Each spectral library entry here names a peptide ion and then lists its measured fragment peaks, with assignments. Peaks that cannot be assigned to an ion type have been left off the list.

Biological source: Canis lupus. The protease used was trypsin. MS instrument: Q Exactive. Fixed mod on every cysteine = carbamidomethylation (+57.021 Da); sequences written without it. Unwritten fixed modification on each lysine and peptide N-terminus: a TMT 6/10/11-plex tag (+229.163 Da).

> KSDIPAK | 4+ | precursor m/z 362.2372
Masse 544.365 Int. 6.9 y3
Masse 451.788 Int. 13.1 b4(2+)
Masse 447.312 Int. 21.5 y2
Masse 395.247 Int. 100.0 b3(2+)
Masse 376.275 Int. 19.0 y1
Masse 337.732 Int. 2.4 b2(2+)
Masse 328.728 Int. 2.1 b2-H2O(2+)
Masse 294.217 Int. 1.2 b1(2+)
Masse 272.686 Int. 8.0 y3(2+)
Masse 230.170 Int. 8.5 cleaved tag
P(correct): 0.99

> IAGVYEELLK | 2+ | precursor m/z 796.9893
Masse 1250.721 Int. 15.4 y9
Masse 1217.702 Int. 5.9 b9
Masse 1179.685 Int. 8.6 y8
Masse 1104.616 Int. 10.3 b8
Masse 1023.592 Int. 12.5 y6
Masse 991.531 Int. 14.8 b7
Masse 963.539 Int. 3.6 a7
Masse 862.487 Int. 11.4 b6
Masse 860.528 Int. 5.3 y5
Masse 788.486 Int. 2.6 p-H2O(2+) 13C
Masse 787.981 Int. 2.4 p-H2O(2+)
Masse 733.444 Int. 8.9 b5
Masse 731.486 Int. 9.1 y4
Masse 602.445 Int. 10.8 y3
Masse 570.382 Int. 27.1 b4
Masse 542.386 Int. 9.6 a4
Masse 489.361 Int. 14.3 y2
Masse 471.313 Int. 17.9 b3
Masse 422.158 Int. 3.0 internal YEE
Masse 414.291 Int. 15.7 b2
Masse 386.297 Int. 2.9 a2
Masse 376.276 Int. 32.3 y1
Masse 343.255 Int. 31.6 b1
Masse 315.260 Int. 24.3 a1
Masse 293.114 Int. 2.3 internal YE
Masse 230.170 Int. 100.0 cleaved tag
Masse 228.135 Int. 1.9 internal AGV
Masse 136.076 Int. 8.3 immonium Y
P(correct): 0.99

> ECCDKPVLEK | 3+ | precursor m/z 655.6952
Masse 814.523 Int. 18.1 y5
Masse 803.937 Int. 5.2 y9(2+)
Masse 794.300 Int. 31.3 b4
Masse 730.885 Int. 3.7 b8(2+)
Masse 674.343 Int. 6.6 b7(2+)
Masse 649.693 Int. 3.0 p-H2O(3+)
Masse 618.402 Int. 17.0 y3
Masse 586.394 Int. 36.0 y6(2+)
Masse 576.283 Int. 12.6 b5(2+)
Masse 519.243 Int. 3.6 b2
Masse 505.318 Int. 10.2 y2
Masse 376.275 Int. 31.7 y1
Masse 359.213 Int. 12.3 b1
Masse 331.217 Int. 6.7 a1
Masse 230.170 Int. 100.0 cleaved tag
P(correct): 0.99

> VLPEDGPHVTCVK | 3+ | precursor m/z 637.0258
Masse 972.549 Int. 8.2 y6
Masse 840.467 Int. 70.4 b6
Masse 835.491 Int. 38.1 y5
Masse 783.446 Int. 51.7 b5
Masse 736.423 Int. 100.0 y4
Masse 734.879 Int. 9.7 y11(2+) 13C
Masse 734.378 Int. 8.8 y11(2+)
Masse 668.420 Int. 12.9 b4
Masse 635.375 Int. 34.2 y3
Masse 631.024 Int. 8.6 p-H2O(3+)
Masse 628.845 Int. 7.5 b10-H2O(2+)
Masse 587.328 Int. 11.7 b9(2+)
Masse 563.816 Int. 17.6 y8(2+)
Masse 537.793 Int. 59.4 b8(2+)
Masse 528.787 Int. 8.0 b8-H2O(2+)
Masse 486.779 Int. 7.7 y6(2+)
Masse 475.344 Int. 23.1 y2
Masse 442.323 Int. 69.9 b2
Masse 414.327 Int. 5.0 a2
Masse 391.209 Int. 6.0 internal GPHV
Masse 376.276 Int. 51.4 y1
Masse 342.130 Int. 12.8 internal PED
Masse 329.239 Int. 42.3 b1
Masse 301.244 Int. 16.2 a1
Masse 292.141 Int. 20.5 internal GPH
Masse 237.135 Int. 8.1 internal HV
Masse 235.119 Int. 12.8 internal PH
Masse 230.170 Int. 75.9 cleaved tag
Masse 209.140 Int. 8.7 internal HV-CO
Masse 207.124 Int. 19.1 internal PH-CO
Masse 133.043 Int. 5.5 immonium C(cam)
Masse 110.071 Int. 52.2 immonium H
P(correct): 0.99